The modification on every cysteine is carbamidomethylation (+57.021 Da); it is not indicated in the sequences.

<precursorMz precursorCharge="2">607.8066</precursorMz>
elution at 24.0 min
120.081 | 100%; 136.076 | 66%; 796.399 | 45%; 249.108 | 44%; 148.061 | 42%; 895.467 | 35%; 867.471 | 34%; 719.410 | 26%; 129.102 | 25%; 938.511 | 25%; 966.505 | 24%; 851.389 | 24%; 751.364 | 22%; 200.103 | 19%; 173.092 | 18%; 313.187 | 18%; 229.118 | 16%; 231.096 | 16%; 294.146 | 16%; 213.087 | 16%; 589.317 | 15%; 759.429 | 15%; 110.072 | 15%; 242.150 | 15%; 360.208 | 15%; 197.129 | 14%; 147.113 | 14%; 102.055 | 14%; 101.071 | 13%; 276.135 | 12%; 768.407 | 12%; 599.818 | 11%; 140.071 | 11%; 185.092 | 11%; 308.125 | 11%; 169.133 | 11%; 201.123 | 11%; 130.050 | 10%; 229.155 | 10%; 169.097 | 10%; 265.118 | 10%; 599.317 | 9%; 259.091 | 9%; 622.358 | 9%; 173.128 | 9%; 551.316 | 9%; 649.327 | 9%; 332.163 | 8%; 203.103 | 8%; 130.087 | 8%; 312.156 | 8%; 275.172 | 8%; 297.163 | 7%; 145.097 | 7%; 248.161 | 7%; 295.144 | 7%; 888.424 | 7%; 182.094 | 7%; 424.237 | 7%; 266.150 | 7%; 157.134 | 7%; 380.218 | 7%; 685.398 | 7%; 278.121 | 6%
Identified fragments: 148.06 (y1 +E), 249.11 (y2 +T), 649.33 (b5), 796.40 (b6 +F), 895.47 (b7 +V), 966.51 (b8 +A), 130.05 (y1-H2O), 231.10 (y2-H2O), 768.41 (a6), 867.47 (a7), 938.51 (a8), 102.06 (imm E), 120.08 (imm F), 136.08 (imm Y)
Possible peptides:
- LRDYTFVATE: secure, 99%
Modifications: none; Error: +0.6 ppm; Intensity explained: 45%; Cleavages seen: 5 of 9; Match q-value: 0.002; Species: Saccharomyces cerevisiae; Precursor neutral mass: 1213.599 Da; Specificity: one end was not made by the enzyme; Stretches of unproven order: L1-T5

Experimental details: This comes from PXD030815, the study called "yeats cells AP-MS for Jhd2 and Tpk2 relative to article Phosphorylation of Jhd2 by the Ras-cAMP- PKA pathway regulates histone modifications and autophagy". Source species: Saccharomyces cerevisiae. Conditions of this sample: material: affinity-purified protein complexes from cell lysate; medium: YPD rich medium; time: grown to OD600 1.0; extract: anti-FLAG or IgG bead affinity purification, on-bead trypsin digest. Digest: trypsin. Precursors were fragmented using HCD; instrument: Q Exactive HF.